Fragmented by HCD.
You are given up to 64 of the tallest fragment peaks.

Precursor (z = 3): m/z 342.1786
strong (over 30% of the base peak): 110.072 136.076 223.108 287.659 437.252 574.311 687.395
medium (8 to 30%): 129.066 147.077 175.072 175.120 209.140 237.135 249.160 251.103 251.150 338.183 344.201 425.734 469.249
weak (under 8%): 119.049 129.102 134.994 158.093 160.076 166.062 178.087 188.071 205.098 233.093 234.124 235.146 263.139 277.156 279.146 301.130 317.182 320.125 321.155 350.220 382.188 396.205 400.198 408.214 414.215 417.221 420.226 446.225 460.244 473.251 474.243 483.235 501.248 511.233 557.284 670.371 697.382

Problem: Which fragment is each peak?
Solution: 175.120 [y1 +R] | 338.183 [y2 +Y] | 437.252 [y3 +V] | 574.311 [y4 +H] | 287.659 [y4^2+] | 687.395 [y5 +I] | 344.201 [y5^2+] | 425.734 [y6^2+ +Y] | 469.249 [y7^2+ +S] | 175.072 [b2 +SS] | 158.093 [y1-17] | 321.155 [y2-17] | 420.226 [y3-17] | 557.284 [y4-17] | 279.146 [y4-17^2+] | 670.371 [y5-17] | 417.221 [y6-17^2+] | 460.244 [y7-18^2+] | 320.125 [b3-18] | 147.077 [a2] | 209.140 [HV-28 internal] | 223.108 [SY-28 internal] | 233.093 [SY-18 internal] | 235.146 [VY-28 internal] | 237.135 [HV internal] | 249.160 [YI-28 internal] | 251.103 [SY internal] | 251.150 [IH internal] | 263.139 [VY internal] | 277.156 [YI internal] | 350.220 [IHV internal] | 400.198 [HVY internal] | 414.215 [YIH internal] | 501.248 [SYIH internal] | 110.072 [imm(H)] | 136.076 [imm(Y)]

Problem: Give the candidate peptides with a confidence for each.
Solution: SSYIHVYR (prob. 99%)

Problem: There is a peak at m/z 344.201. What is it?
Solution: Peak m/z 344.201 -> y5^2+: the last 5 residues (IHVYR), charge 2+.

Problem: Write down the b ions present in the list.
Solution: b2.

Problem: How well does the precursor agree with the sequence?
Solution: Against the calculated m/z of 342.1785, the error is +0.2 ppm.

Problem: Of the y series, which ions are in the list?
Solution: y1, y2, y3, y4, y5, y6 and y7.